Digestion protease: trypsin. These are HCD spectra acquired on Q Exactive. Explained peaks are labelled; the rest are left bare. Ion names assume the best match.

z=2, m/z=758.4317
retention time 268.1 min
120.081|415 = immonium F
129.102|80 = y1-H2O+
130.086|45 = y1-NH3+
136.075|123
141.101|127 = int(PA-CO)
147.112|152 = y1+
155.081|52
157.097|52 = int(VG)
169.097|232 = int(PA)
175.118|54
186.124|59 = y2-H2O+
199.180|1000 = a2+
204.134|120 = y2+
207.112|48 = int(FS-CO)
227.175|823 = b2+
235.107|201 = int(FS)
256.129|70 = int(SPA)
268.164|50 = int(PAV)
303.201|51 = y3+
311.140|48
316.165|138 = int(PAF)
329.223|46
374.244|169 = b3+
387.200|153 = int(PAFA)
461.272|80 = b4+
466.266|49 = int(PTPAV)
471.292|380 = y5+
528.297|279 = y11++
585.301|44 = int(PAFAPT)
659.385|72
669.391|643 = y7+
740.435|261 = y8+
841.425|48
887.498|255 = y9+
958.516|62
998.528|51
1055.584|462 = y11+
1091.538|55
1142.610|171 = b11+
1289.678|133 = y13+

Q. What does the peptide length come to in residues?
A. Residues: 15.

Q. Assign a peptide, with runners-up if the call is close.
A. LIFSPAFAPTPAVGK
Chance of being right: 0.99

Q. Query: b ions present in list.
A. b2, b3, b4 and b11.

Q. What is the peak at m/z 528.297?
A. The annotation at m/z 528.297 is y11++, which stands for the last 11 residues (PAFAPTPAVGK), charge 2+.